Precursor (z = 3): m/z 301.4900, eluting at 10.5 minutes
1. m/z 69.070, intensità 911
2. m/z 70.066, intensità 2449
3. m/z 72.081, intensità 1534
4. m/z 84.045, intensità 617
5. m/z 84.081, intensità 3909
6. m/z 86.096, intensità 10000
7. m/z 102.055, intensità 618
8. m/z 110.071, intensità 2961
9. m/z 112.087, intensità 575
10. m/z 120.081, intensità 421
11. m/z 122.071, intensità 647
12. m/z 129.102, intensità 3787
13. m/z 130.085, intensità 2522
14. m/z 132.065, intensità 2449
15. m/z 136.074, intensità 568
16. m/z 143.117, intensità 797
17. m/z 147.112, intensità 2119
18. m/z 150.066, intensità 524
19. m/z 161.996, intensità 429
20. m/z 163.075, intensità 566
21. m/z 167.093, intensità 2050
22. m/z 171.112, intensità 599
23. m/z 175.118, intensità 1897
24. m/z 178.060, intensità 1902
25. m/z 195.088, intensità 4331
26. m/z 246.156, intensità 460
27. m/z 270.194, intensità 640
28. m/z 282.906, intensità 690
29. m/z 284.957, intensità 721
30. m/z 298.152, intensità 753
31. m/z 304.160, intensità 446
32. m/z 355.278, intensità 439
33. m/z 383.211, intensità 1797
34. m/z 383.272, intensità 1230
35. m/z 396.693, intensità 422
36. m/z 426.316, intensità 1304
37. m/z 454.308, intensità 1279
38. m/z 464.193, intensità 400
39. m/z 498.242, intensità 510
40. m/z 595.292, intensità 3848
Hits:
#1 IGHPDHAR [99%]
PTMs: none | Elemental formula: C38H59N15O11 | Bonds covered: 6 of 7 | Measured neutral mass: 901.448 Da | Order not fixed by the main ion series: I1-G2
Explained peaks:
y1	175.12
y2	246.16
y3	383.21
y4	498.24
y5	595.29
y5++	298.15
b2	171.11
a2	143.12
GH-CO internal	167.09
GH internal	195.09
imm. P	70.07
imm. L/I	86.10
imm. H	110.07
imm. R-NH3	112.09

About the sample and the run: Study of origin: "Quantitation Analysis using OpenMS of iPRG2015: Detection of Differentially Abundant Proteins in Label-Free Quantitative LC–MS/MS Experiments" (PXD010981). The sample is from Saccharomyces cerevisiae. The sample: strain: S288c (ATCC 204508); material: tryptic digest of whole cells with spiked-in protein digests; spike-in mixture: sample 1. The digestion used trypsin. Data were collected with HCD fragmentation on Q Exactive.